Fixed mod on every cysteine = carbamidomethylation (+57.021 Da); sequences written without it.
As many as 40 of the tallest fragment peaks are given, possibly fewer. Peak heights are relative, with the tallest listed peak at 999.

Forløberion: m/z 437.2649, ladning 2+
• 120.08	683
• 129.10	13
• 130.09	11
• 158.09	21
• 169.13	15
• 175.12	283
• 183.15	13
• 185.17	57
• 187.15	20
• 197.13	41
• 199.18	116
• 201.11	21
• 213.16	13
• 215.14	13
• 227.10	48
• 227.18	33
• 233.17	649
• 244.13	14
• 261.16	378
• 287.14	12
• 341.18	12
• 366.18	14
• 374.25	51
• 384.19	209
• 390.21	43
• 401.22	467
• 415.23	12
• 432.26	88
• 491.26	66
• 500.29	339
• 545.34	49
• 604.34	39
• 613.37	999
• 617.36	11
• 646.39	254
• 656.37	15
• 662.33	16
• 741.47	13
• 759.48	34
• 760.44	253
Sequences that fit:
1. LFLVPER (99%)
Mods: none
Elemental formula: C42H68N10O10
Error: +3.7 ppm
Matched intensity: 83%
Cleavages seen: 5 of 6
Precursor neutral mass: 872.515 Da
Annotated peaks: y1 +R (175.12), y3 +PE (401.22), y4 +V (500.29), y5 +L (613.37), y6 +F (760.44), b2 +LF (261.16), b3 +L (374.25), y1-NH3 (158.09), y2-NH3 (287.14), y3-NH3 (384.19), a2 (233.17), VP-CO internal (169.13), LV-CO internal (185.17), VP internal (197.13), LV internal (213.16), PE internal (227.10), imm(F) (120.08)

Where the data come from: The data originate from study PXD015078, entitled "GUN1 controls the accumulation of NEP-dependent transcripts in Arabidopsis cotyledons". The sample was prepared from Arabidopsis thaliana. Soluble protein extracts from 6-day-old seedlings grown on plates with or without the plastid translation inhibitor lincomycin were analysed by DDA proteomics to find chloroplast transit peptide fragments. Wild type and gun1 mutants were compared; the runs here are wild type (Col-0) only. Sample details: strain: Col-0; genotype: wild type; material: seedlings (cotyledons); treatment: none (no lincomycin); time: 6 days after sowing; extract: soluble protein fraction. Cleavage enzyme: trypsin. Analysis was carried out on Q Exactive.